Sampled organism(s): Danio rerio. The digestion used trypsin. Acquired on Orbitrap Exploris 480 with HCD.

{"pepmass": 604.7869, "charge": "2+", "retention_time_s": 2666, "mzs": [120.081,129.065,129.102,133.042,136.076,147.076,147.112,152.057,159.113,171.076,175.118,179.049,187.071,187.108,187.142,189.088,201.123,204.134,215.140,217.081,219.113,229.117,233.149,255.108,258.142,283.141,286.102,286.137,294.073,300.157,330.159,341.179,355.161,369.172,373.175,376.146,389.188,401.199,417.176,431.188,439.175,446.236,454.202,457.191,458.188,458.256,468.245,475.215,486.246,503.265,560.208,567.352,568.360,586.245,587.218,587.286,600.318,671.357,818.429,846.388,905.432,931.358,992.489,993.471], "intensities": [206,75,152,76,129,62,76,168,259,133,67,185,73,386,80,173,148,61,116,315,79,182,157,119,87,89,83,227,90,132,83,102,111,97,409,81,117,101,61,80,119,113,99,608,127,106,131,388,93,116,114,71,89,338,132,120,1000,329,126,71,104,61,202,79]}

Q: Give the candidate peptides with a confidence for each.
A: TDSSFAPGPMAK
Estimated confidence: 99%

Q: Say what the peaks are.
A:
mz,ion
120.081,imm(F)
129.102,y1-H2O
147.112,y1
189.088,a2
201.123,y2-NH3
217.081,b2
286.102,b3-H2O
401.199,y8-NH3^2
446.236,y4
486.246,y5-NH3
503.265,y5
600.318,y6
671.357,y7
818.429,y8
992.489,y10

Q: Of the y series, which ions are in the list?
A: y1, y4, y5, y6, y7, y8 and y10.

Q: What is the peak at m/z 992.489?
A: The peak at m/z 992.489 is assigned to y10, which represents the last 10 residues (SSFAPGPMAK), charge 1+.